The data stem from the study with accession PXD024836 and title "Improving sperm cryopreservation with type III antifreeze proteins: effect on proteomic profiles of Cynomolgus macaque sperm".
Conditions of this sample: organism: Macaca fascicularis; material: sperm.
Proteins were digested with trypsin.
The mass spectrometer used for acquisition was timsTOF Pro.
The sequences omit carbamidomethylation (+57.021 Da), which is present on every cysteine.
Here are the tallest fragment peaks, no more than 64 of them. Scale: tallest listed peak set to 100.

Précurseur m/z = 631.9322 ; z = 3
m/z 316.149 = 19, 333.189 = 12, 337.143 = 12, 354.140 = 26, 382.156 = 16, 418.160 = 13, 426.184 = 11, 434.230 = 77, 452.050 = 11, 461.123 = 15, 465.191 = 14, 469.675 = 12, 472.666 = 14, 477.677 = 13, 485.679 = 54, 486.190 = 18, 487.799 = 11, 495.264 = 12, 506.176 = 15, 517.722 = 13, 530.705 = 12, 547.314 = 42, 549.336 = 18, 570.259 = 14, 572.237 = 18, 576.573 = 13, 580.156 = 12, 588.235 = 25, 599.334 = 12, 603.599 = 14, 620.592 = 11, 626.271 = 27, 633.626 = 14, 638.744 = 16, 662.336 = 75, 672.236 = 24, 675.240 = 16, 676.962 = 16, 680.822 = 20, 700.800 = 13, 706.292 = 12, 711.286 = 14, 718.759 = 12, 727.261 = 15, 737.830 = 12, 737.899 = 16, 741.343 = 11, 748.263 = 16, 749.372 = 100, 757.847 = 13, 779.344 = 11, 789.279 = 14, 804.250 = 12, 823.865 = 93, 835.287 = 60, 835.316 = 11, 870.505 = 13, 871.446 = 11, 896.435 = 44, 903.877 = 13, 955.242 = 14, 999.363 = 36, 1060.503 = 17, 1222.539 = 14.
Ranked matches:
1) SCATDHYYFSDLTTGR (99%)
Modified residues: only the fixed ones
Formula: C81H116N22O29S
Error: -13.3 ppm
Bond coverage: 11 of 15
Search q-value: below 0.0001
Order not fixed by the main ion series: A3-T4, D5-H6, T14-R16
Fragment annotation:
m/z 316.149 = 19 (internal SDL), 333.189 = 12 (y(3)), 337.143 = 12 (unknown), 354.140 = 26 (internal TDH), 382.156 = 16 (unknown), 418.160 = 13 (b(7)²⁺), 426.184 = 11 (unknown), 434.230 = 77 (y(4)), 452.050 = 11 (unknown), 461.123 = 15 (unknown), 465.191 = 14 (unknown), 469.675 = 12 (unknown), 472.666 = 14 (unknown), 477.677 = 13 (unknown), 485.679 = 54 (unknown), 486.190 = 18 (unknown), 487.799 = 11 (unknown), 495.264 = 12 (unknown), 506.176 = 15 (unknown), 517.722 = 13 (unknown), 530.705 = 12 (unknown), 547.314 = 42 (y(5)), 549.336 = 18 (unknown), 570.259 = 14 (unknown), 572.237 = 18 (unknown), 576.573 = 13 (unknown), 580.156 = 12 (unknown), 588.235 = 25 (unknown), 599.334 = 12 (unknown), 603.599 = 14 (unknown), 620.592 = 11 (unknown), 626.271 = 27 (prec-NH3³⁺), 633.626 = 14 (unknown), 638.744 = 16 (unknown), 662.336 = 75 (y(6)), 672.236 = 24 (b(6)), 675.240 = 16 (unknown), 676.962 = 16 (unknown), 680.822 = 20 (unknown), 700.800 = 13 (unknown), 706.292 = 12 (unknown), 711.286 = 14 (unknown), 718.759 = 12 (unknown), 727.261 = 15 (unknown), 737.830 = 12 (y(12)²⁺), 737.899 = 16 (unknown), 741.343 = 11 (unknown), 748.263 = 16 (unknown), 749.372 = 100 (y(7)), 757.847 = 13 (unknown), 779.344 = 11 (y(13)-H2O²⁺), 789.279 = 14 (unknown), 804.250 = 12 (unknown), 823.865 = 93 (y(14)²⁺), 835.287 = 60 (unknown), 835.316 = 11 (b(7)), 870.505 = 13 (unknown), 871.446 = 11 (unknown), 896.435 = 44 (y(8)), 903.877 = 13 (y(15)²⁺), 955.242 = 14 (unknown), 999.363 = 36 (unknown), 1060.503 = 17 (unknown), 1222.539 = 14 (y(10)).